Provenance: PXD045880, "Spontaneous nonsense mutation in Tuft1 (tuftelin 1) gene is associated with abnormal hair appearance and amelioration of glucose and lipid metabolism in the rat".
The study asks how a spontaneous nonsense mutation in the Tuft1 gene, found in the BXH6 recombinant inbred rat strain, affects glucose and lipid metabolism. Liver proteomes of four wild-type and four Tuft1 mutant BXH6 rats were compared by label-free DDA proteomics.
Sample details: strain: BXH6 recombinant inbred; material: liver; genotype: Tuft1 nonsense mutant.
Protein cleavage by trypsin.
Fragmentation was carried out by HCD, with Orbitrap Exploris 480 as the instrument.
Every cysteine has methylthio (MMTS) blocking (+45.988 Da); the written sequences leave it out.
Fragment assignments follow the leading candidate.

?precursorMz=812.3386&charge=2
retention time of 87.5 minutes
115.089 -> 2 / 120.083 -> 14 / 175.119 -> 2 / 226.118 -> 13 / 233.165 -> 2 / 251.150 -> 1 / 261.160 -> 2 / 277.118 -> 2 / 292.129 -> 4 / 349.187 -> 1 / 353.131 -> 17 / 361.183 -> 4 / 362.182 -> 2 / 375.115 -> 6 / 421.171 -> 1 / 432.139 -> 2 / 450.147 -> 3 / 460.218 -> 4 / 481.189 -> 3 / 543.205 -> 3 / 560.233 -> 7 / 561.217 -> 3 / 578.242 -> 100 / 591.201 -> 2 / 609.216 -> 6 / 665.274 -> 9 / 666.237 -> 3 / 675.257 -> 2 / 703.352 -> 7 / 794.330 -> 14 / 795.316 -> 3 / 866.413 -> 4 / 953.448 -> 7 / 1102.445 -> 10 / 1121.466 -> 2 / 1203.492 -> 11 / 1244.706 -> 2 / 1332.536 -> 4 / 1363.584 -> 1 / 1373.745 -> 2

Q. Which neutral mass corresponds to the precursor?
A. Multiplying (m/z − 1.00728) by 2 gives a neutral mass of 1622.663 Da.

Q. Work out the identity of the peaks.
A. {"y1 +R": 175.119, "y3 +GE": 361.183, "y6 +GWV": 703.352, "y7 +Y": 866.413, "y8 +S": 953.448, "y9 +C": 1102.445, "y10 +T": 1203.492, "y11 +E": 1332.536, "b3 +SGF": 292.129, "b4 +E": 421.171}

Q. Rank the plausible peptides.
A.
- SGFETCSYGWVGER [99%]

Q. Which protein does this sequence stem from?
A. Lymphatic vessel endothelial hyaluronan receptor 1 (Lyve1, A0ABK0LFD9), residues 108 to 121.

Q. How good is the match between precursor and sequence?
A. The calculated m/z equals 812.3320; accordingly, the error equals +8.2 ppm.

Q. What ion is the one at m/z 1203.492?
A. The ion at m/z 1203.492 is y10, corresponding to the last 10 residues (TCSYGWVGER), charge 1+.

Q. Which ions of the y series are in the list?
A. y1, y3, y6, y7, y8, y9, y10 and y11.